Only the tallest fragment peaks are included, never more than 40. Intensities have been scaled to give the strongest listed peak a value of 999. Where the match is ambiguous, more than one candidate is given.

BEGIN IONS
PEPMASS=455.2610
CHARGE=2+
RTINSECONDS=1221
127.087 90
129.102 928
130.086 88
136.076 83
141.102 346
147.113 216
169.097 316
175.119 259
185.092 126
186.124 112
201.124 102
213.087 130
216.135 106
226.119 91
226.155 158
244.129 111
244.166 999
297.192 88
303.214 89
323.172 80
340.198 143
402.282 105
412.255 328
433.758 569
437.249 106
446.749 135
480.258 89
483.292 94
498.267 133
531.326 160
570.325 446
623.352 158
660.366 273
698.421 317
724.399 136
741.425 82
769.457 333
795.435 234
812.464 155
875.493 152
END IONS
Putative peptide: [Carbamyl]-PAKSAPAPK
Estimated probability: 98%
Mods: carbamylation on the N-terminus; Elemental formula: C40H68N12O12; Theoretical neutral mass: 908.5080 Da; Precursor error: -0.6 ppm; Matched intensity: 53%; Observed mass: 908.507 Da; Stretches of unproven order: P6-A7
Matched peaks:
y2: 244.166
y1-H2O: 129.102
y6: 570.325
y8: 769.457
y4: 412.255
y7: 698.421
y1: 147.113
y2-H2O: 226.155
b3: 340.198
precursor-NH3++: 446.749
b5: 498.267
y5: 483.292
b5-H2O: 480.258
y1-NH3: 130.086
y3-H2O: 297.192
b3-NH3: 323.172

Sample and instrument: In terms of species, the sample is from Homo sapiens. Recorded for this sample: clinical group: histologically normal; time: adult; material: natural killer cells; extract: basic reversed-phase peptide fractionation; method: basic reversed-phase fractionation, LTQ Orbitrap Elite; fraction: 03. The spectra were recorded with HCD fragmentation.